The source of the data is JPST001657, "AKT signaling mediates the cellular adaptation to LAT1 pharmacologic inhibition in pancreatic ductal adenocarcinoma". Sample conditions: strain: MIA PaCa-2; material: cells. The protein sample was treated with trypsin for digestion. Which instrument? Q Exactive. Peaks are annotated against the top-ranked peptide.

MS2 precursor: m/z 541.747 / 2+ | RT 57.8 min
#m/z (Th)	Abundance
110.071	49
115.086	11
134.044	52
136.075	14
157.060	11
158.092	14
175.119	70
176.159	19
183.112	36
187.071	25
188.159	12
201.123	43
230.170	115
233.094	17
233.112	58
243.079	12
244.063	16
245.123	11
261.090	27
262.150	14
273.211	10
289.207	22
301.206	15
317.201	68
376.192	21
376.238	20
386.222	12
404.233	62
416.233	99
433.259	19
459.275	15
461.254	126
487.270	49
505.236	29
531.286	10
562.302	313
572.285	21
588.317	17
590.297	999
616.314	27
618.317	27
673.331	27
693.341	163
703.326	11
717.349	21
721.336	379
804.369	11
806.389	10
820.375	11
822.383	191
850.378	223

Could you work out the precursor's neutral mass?
M = (m/z − 1.00728) × 2 = 1081.479 Da.

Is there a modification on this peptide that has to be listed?
Yes, report a TMT 6/10/11-plex tag on the N-terminus.

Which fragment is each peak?
134.044: y1
233.112: y2
317.201: b1
404.233: b2
461.254: b3
590.297: b4
721.336: b5
850.378: b6
386.222: b2-H2O
572.285: b4-H2O
703.326: b5-H2O
289.207: a1
376.238: a2
433.259: a3
562.302: a4
693.341: a5
822.383: a6
187.071: int GE
233.094: int EM-CO
243.079: int EM-H2O
261.090: int EM
230.170: cleaved tag

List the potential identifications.
[+229.1629]-SSGEMEVD
How sure: firm

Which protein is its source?
Heat shock 70 kDa protein 4L (HSPA4L, O95757), residues 832 to 839.